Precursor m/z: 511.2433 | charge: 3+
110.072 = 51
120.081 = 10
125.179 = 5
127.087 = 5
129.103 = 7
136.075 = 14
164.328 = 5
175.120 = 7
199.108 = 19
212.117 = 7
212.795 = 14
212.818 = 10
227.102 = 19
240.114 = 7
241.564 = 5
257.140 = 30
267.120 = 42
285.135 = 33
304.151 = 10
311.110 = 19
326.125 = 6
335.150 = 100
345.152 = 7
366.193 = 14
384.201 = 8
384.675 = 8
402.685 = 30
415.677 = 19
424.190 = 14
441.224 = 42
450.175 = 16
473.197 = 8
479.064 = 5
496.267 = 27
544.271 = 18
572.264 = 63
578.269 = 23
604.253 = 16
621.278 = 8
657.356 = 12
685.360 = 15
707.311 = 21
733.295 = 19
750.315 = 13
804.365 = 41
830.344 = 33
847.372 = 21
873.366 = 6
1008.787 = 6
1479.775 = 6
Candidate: HFVGMLPEK[Carbamyl]DC[Carbamidomethyl]R
Reliability: strong
Other candidates: none
PTMs: carbamylation on K9 and carbamidomethylation on C11
Formula: C65H102N20O19S2
Theoretical neutral mass: 1530.7072 Da
Precursor error: +0.6 ppm
Protein: Destrin (Dstn, Q9R0P5)
Position in protein: 70-81
Taxon: Mus musculus
Assignments: {"immonium H": 110.07, "immonium F": 120.08, "y(1)": 175.12, "int(PE-CO)": 199.11, "int(PE)": 227.10, "a(2)": 257.14, "b(2)-H2O": 267.12, "b(2)": 285.14, "y(2)": 335.15, "b(3)-H2O": 366.19, "b(3)": 384.20, "y(6)-NH3(2+)": 415.68, "y(6)(2+)": 424.19, "b(4)": 441.22, "y(3)": 450.18, "a(5)": 544.27, "b(5)": 572.26, "y(4)-NH3": 604.25, "y(4)": 621.28, "y(5)-NH3": 733.30, "y(5)": 750.32, "y(6)-NH3": 830.34, "y(6)": 847.37}

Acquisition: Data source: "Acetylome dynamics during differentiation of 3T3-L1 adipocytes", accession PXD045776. Origin (species): Mus musculus. Recorded for this sample: strain: 3T3-L1; material: differentiating adipocyte cells; extract: acetyl-lysine peptide immunoaffinity enrichment. Peptides were produced with trypsin as the protease. The experiment used Q Exactive HF as its mass spectrometer.